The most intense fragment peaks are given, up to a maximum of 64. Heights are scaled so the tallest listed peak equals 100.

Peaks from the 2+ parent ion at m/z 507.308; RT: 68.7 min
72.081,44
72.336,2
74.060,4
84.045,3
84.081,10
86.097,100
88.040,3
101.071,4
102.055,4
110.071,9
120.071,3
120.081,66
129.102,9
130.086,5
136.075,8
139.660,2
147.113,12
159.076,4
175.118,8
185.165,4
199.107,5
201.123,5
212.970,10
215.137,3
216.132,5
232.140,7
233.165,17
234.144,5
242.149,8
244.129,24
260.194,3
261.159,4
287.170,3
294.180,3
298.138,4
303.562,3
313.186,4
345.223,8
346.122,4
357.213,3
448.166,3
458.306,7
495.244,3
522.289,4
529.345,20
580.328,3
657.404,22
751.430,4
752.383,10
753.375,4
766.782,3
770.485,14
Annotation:
- L/I immonium, 86.097
- V immonium, 72.081
- b3, 244.129
- y6, 657.404
- y5, 529.345
- y7, 770.485
- int. LQ, 242.149
- y3, 345.223
- y1, 175.118
- y2, 232.140
- y4, 458.306
- a3, 216.132
- int. LQA, 313.186
- Q immonium, 101.071
- b4, 357.213
- Q-NH3 immonium, 84.045
Top hit: SGVLQALLGR 99%
Elemental formula: C44H80N14O13 | Explained intensity: 53% | Bond coverage: 7 of 9 | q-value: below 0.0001 | From protein: Mitochondrial Rho GTPase 1 (RHOT1, Q2HJF8) | Location: 445-454 | Protein's organism: Bos taurus | Neutral mass: 1012.601 Da

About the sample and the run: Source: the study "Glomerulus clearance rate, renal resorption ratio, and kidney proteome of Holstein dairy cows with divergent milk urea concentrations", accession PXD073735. The sample was prepared from Bos taurus. The sample: strain: German Holstein; material: kidney cortex and medulla; medium: total mixed ration, 15% crude protein. For digestion, trypsin was used. Analysis was carried out on Q Exactive HF.